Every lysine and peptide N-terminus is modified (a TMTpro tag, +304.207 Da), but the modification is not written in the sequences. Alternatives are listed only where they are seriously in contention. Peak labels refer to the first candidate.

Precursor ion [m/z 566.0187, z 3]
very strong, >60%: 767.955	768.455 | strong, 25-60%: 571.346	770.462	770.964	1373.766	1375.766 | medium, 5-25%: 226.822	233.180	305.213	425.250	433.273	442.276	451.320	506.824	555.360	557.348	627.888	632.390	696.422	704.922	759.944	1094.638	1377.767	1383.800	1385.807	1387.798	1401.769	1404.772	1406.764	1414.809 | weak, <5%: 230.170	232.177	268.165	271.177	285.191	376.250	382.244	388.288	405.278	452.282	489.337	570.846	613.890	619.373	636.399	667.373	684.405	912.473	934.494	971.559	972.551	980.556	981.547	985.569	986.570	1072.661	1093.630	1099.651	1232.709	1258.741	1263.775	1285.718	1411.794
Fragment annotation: 442.276 [y4], 555.360 [y5 +I], 684.405 [y6 +E], 1263.775 [y8 +FK], 632.390 [y8(2+)], 433.273 [b1 +Q], 506.824 [b3(2+) +FK], 571.346 [b4(2+) +E], 627.888 [b5(2+) +I], 704.922 [b7(2+) +PG], 271.177 [y2-17], 425.250 [y4-17], 667.373 [y6-17], 619.373 [b5-17(2+)], 405.278 [a1], 268.165 [int. IPG], 305.213 [tag ion]
Candidate: QFKEIPGLR
Confidence in the match: 99%
Molecular formula: C66[13C]14H132N16[15N]4O19; Calculated mass: 1695.0329 Da; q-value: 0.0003; Protein match: Putative K(+)-stimulated pyrophosphate-energized sodium pump (ppa, Q6MMC1); Location: 543-551; Species: Bdellovibrio bacteriovorus; Precursor neutral mass: 1695.034 Da

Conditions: Species: Bdellovibrio bacteriovorus HD100. The sample: strain: HD100 and K-12 MG1655; material: cell pellet; genotype: wild type; medium: Ca/HEPES buffer. The peptides result from digestion with trypsin. Acquisition instrument: Orbitrap Fusion Lumos.